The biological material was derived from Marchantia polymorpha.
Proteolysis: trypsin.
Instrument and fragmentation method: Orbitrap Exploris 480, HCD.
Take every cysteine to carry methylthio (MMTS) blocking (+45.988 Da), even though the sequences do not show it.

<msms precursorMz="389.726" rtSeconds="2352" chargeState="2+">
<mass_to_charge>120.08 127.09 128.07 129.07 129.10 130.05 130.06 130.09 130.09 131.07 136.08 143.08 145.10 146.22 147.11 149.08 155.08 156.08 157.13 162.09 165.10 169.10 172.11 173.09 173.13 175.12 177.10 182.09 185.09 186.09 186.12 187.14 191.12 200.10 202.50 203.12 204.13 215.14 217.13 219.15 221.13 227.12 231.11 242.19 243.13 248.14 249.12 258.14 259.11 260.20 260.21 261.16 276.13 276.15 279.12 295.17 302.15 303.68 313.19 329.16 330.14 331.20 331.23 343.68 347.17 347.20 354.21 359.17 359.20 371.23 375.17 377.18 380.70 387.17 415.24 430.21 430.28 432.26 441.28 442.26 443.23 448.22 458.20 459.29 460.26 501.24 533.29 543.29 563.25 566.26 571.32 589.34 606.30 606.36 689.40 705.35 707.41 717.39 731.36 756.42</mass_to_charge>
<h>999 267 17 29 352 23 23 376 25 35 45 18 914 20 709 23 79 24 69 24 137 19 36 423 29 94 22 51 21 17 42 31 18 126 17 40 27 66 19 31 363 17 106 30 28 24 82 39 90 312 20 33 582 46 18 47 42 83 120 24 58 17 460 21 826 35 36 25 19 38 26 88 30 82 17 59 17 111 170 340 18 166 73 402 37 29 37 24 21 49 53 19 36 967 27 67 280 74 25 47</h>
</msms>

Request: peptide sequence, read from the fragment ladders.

Precursor m/z 389.726, charge 2+, neutral mass 777.437 Da.

Reading the y ions from the C-terminus, with water plus a proton (19.018) as the start:
y1 147.11: +128.09 = K
y2 260.20: +113.09 = L/I
y3 331.23: +71.03 = A
y4 459.29: +128.06 = Q
y5 606.36: +147.07 = F
y6 707.41: +101.05 = T
Taking the last y ion from MH+ leaves 71.03 = A

b series, read from the N-terminus, starting from a proton (1.007):
b2 173.09: +172.08 = perhaps A + T (order unknown)
b4 448.22: +275.13 = perhaps F + Q, or K + M(+15.99) (order unknown)
Going from the last b ion to the whole peptide (MH+ minus water): 312.21 = tentatively R + R

Sequence matched: ATFQAIK (theoretical mass 777.438 Da). The mass differences alone cannot distinguish L from I.

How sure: confident, 99%
Assignments:
* 147.11 = y1+
* 260.20 = y2+
* 331.23 = y3+
* 459.29 = y4+
* 606.36 = y5+
* 303.68 = y5++
* 707.41 = y6+
* 354.21 = y6++
* 173.09 = b2+
* 448.22 = b4+
* 129.10 = y1-H2O+
* 130.09 = y1-NH3+
* 242.19 = y2-H2O+
* 441.28 = y4-H2O+
* 442.26 = y4-NH3+
* 589.34 = y5-NH3+
* 689.40 = y6-H2O+
* 155.08 = b2-H2O+
* 302.15 = b3-H2O+
* 430.21 = b4-H2O+
* 501.24 = b5-H2O+
* 145.10 = a2+
* 172.11 = internal-QA-CO
* 200.10 = internal-QA
* 221.13 = internal-TF-CO
* 231.11 = internal-TF-H2O
* 248.14 = internal-FQ-CO
* 249.12 = internal-TF
* 276.13 = internal-FQ
* 313.19 = internal-QAI
* 347.17 = internal-FQA
* 359.17 = internal-TFQ-H2O
* 377.18 = internal-TFQ
* 460.26 = internal-FQAI
* 120.08 = imm(F)